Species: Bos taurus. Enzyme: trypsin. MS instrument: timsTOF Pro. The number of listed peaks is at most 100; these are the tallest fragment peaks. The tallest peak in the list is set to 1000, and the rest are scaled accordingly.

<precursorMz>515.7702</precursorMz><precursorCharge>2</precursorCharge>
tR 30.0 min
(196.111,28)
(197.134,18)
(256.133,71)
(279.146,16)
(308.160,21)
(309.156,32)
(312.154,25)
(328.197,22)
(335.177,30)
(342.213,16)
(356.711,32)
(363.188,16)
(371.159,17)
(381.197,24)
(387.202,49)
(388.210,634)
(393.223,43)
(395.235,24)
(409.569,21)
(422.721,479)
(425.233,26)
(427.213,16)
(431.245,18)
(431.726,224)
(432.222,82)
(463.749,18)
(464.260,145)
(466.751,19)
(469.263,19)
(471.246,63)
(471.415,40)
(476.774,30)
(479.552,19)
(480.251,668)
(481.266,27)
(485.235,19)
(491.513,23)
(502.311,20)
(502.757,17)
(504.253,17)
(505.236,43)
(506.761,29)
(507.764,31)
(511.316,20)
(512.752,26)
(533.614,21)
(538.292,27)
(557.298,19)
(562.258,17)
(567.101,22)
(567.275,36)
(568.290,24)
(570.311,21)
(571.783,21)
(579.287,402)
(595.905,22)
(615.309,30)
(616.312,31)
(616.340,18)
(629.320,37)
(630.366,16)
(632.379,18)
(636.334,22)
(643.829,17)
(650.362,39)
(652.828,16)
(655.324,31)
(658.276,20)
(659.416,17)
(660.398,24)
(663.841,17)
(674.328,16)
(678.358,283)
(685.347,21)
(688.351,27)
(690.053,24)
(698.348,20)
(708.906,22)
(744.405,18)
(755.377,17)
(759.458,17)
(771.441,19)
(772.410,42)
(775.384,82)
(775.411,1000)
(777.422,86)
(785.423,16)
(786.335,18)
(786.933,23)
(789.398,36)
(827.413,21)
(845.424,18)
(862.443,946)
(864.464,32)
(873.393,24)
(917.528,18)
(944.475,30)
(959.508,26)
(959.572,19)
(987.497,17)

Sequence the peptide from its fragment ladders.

The precursor appears at m/z 515.7702 with charge 2+; its neutral mass is 1029.526 Da.

Beginning at water plus a proton (19.018), read the y ions from the C-terminus:
y? 393.223: +374.205 = an unassigned stretch
y? 464.260: +71.037 = A
y? 579.287: +115.027 = D
y? 678.358: +99.071 = V
y? 775.411: +97.053 = P
y? 862.443: +87.032 = S
y? 959.508: +97.065 = P
The whole peptide (MH+) lies 71.03 above the last y ion, matching A

Reading the b ions from the N-terminus, with a proton (1.007) as the start:
b? 256.133: +255.126 = an unassigned stretch
b? 567.275: +311.142 = an unassigned stretch

Combined: APSPVDA<gap 374.205>. These steps give only the mass of each gap.

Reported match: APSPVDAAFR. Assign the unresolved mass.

The gap of 374.205 is AFR, calculated 374.207.
Peptide mass: 1029.524 Da (calculated).

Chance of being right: 99%
Ion assignments: b3 at 256.13 | PVD internal at 312.15 | b4-H2O at 335.18 | y7++ at 388.21 | y3 at 393.22 | y8-H2O++ at 422.72 | y8++ at 431.73 | y4 at 464.26 | y9-H2O++ at 471.25 | y9++ at 480.25 | precursor-H2O++ at 506.76 | y5-NH3 at 562.26 | b6 at 567.28 | y5 at 579.29 | y6 at 678.36 | y7 at 775.41 | y8-NH3 at 845.42 | y8 at 862.44 | y9 at 959.51